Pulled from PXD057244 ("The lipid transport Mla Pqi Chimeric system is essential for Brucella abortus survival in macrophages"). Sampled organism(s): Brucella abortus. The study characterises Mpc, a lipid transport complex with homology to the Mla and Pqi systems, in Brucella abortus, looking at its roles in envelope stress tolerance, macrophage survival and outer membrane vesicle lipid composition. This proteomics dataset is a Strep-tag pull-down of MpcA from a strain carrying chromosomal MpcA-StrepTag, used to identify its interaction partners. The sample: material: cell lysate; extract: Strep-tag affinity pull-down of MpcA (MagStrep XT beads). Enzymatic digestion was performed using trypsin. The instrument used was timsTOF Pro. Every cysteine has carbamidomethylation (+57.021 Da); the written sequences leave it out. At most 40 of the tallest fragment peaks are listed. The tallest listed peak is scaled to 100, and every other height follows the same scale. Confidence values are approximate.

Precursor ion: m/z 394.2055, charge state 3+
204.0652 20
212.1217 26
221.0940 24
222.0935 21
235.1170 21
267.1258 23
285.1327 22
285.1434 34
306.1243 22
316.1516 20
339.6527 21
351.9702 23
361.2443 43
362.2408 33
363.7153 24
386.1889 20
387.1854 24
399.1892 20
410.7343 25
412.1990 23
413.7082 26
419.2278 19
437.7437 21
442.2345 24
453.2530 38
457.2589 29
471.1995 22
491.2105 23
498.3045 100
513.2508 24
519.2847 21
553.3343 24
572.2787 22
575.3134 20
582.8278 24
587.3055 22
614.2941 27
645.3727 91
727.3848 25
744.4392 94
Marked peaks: y3 +TLK 361.24, y4 +H 498.30, y5 +F 645.37, y6 +V 744.44, b2 +YG 221.09, y6-H2O++ 363.72, SEV internal 316.15
Leading candidate: YGSEVFHTLK
Probability correct: 99%
Mods: none
Intensity explained: 33%
Cleavages seen: 5 of 9
Source protein: Enolase (eno, Q57D07)
Residues: 180-189
Protein's organism: Brucella abortus
Precursor neutral mass: 1179.595 Da
Order not shown by the fragments: Y1-G2, S3-E4, T8-K10